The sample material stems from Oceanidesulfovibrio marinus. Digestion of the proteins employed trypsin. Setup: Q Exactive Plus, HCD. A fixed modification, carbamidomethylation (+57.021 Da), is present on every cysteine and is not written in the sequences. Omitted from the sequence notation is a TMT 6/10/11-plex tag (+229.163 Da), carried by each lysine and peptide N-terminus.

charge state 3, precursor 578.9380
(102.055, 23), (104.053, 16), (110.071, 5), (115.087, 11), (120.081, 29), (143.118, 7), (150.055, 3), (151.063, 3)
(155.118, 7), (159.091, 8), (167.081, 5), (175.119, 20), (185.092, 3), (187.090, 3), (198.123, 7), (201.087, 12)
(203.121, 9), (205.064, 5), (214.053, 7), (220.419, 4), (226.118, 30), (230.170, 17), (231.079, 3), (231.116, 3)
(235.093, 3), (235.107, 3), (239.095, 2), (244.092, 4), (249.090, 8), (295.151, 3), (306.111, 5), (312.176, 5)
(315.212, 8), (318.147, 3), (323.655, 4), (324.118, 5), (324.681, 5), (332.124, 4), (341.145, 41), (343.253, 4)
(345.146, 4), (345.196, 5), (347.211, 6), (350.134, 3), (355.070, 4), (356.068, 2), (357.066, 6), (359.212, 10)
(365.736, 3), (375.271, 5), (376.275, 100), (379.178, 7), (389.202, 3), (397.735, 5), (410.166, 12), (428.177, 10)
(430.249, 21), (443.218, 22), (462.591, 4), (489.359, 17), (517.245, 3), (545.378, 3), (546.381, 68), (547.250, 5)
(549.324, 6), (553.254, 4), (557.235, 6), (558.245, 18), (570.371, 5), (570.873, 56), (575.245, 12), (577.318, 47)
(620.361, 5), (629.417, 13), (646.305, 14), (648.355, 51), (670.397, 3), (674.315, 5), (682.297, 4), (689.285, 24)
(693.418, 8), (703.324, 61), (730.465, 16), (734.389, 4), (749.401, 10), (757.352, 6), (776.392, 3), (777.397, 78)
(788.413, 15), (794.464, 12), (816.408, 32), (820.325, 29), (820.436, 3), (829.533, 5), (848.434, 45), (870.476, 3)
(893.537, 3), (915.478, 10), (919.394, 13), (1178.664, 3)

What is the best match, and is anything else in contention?
DWDGIVMMDMHR
How sure: 0.99

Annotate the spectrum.
175.119 (y1), 312.176 (y2), 443.218 (y3), 558.245 (y4), 689.285 (y5), 345.146 (y5^2), 820.325 (y6), 919.394 (y7), 345.196 (b1), 646.305 (b3), 703.324 (b4), 816.408 (b5), 915.478 (b6), 295.151 (y2-NH3), 788.413 (a5), 104.053 (immonium M), 110.071 (immonium H), 159.091 (immonium W), 230.170 (whole tag)
Likely also present: EAFAEAPQDSFVTM[+15.9949]GIK, charge 4, m/z 579.56; its peaks: 376.275 (y1), 430.249 (b2), 489.359 (y2), 546.381 (y3), 577.318 (b3), 648.355 (b4), 693.418 (y4), 777.397 (b5), 794.464 (y5), 848.434 (b6), 893.537 (y6)